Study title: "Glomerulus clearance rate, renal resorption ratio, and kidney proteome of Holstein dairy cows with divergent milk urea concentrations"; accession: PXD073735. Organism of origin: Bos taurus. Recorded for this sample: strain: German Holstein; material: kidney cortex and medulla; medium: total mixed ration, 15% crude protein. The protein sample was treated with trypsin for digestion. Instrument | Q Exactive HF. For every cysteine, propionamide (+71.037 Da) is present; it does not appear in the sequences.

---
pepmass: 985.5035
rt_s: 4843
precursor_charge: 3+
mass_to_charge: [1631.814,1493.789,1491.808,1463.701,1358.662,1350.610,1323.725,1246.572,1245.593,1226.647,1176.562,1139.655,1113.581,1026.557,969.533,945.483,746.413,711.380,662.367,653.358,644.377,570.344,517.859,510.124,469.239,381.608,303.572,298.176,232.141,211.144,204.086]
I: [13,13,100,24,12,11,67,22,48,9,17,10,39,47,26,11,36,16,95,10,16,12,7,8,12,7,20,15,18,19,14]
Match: FPQPIQSFSSGCIPAPLSGPIDVLAEGR
Chance of being right: 90%
Chemical formula: C133H208N34O40S
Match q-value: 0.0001
Source protein: Phosphoribosylformylglycinamidine synthase (PFAS, F1N4K1)
Residues: 183-210
Stretches of unproven order: F1-Q6, S7-F8, S9-G11, P14-A15, P16-L17, P20-D22, V23-E26, G27-R28
Annotation: PI internal at 211.144 | y_2+ at 232.141 | PLS internal at 298.176 | y_6+ at 644.377 | y_13-H2O++ at 653.358 | y_13++ at 662.367 | b_6+ at 711.380 | y_15++ at 746.413 | b_8+ at 945.483 | y_9+ at 969.533 | y_10+ at 1026.557 | y_11+ at 1113.581 | b_11+ at 1176.562 | y_13+ at 1323.725 | b_12+ at 1350.610 | b_13+ at 1463.701 | y_15+ at 1491.808 | b_15+ at 1631.814